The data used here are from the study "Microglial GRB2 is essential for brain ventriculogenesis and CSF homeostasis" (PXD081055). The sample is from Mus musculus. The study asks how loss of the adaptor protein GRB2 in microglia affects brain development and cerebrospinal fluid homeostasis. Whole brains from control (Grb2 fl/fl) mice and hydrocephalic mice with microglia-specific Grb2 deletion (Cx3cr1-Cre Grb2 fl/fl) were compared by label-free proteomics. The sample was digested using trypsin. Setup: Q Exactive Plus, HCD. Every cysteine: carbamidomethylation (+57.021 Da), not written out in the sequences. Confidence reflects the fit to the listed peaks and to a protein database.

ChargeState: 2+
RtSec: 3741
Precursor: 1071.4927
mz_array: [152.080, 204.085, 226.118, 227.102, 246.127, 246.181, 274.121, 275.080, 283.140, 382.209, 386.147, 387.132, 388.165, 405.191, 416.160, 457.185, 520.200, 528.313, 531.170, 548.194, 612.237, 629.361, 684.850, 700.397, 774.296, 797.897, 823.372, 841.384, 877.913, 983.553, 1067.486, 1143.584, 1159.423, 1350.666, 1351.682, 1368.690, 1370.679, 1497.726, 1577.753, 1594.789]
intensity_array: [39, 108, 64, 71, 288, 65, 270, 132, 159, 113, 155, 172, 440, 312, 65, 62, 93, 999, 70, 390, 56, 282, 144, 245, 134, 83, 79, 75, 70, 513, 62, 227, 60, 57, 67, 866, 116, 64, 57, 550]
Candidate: CLNCPEPQCPSVATPGQVK
Assignment confidence: almost certain, 99%
Chemical formula: C88H144N26O30S3
Calculated monoisotopic mass: 2140.9704 Da
Precursor error: +0.2 ppm
Explained intensity: 86%
Bonds covered: 11 of 18
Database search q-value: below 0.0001
Source protein: E3 ubiquitin-protein ligase RNF14 (Rnf14, Q9JI90)
Location: 263-281
Species: Mus musculus
Marked peaks:
- 226.118: int(PQ)
- 227.102: int(PE)
- 246.127: a_2
- 246.181: y_2
- 274.121: b_2
- 275.080: int(NC)
- 283.140: int(PGQ)
- 382.209: int(PGQV)
- 386.147: int(PQC)
- 387.132: int(CPE)
- 388.165: b_3
- 520.200: a_4
- 528.313: y_5
- 531.170: b_4-NH3
- 548.194: b_4
- 629.361: y_6
- 684.850: y_13²⁺
- 700.397: y_7
- 774.296: b_6
- 797.897: y_15²⁺
- 877.913: y_16²⁺
- 983.553: y_10
- 1143.584: y_11
- 1159.423: b_9
- 1368.690: y_13
- 1497.726: y_14
- 1577.753: y_15-NH3
- 1594.789: y_15